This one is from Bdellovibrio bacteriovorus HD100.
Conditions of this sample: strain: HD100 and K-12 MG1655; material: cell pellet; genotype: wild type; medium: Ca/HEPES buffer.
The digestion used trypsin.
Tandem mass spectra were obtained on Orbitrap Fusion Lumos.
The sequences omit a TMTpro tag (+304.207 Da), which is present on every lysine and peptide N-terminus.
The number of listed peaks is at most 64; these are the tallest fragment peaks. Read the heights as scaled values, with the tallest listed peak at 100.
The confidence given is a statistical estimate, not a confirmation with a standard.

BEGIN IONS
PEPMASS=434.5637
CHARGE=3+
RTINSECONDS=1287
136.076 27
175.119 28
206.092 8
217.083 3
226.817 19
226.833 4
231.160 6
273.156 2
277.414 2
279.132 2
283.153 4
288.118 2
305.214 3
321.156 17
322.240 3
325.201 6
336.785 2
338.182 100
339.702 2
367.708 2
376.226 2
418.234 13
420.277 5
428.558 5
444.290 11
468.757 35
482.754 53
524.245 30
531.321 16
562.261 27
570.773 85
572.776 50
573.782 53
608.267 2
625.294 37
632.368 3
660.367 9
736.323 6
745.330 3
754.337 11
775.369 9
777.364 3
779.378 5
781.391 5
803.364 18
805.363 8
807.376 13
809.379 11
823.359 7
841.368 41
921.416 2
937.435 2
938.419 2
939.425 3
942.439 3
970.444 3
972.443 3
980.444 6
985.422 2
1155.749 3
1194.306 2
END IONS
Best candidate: RSETGEYR [very high, 99%]
Modifications: only the fixed ones
Molecular formula: C48[13C]7H89N15[15N]2O19
Theoretical neutral mass: 1300.6696 Da
Error: -0.3 ppm
Bond coverage: 7 of 7
From protein: DNA gyrase subunit A (gyrA, Q6MRR7)
Location: 724-731
Fragment ions:
y2 338.182
b6++ 482.754
y7 841.368
y5 625.294
y4 524.245
y1 175.119
Imm-Y 136.076
y2-NH3 321.156
b2-NH3 531.321
b5++ 418.234
y6 754.337
b3-NH3 660.367
y7-H2O 823.359
b1++ 231.160
y6-H2O 736.323
p-H2O+++ 428.558
tag ion 305.214
SE internal 217.083
y5-NH3 608.267
ETG internal 288.118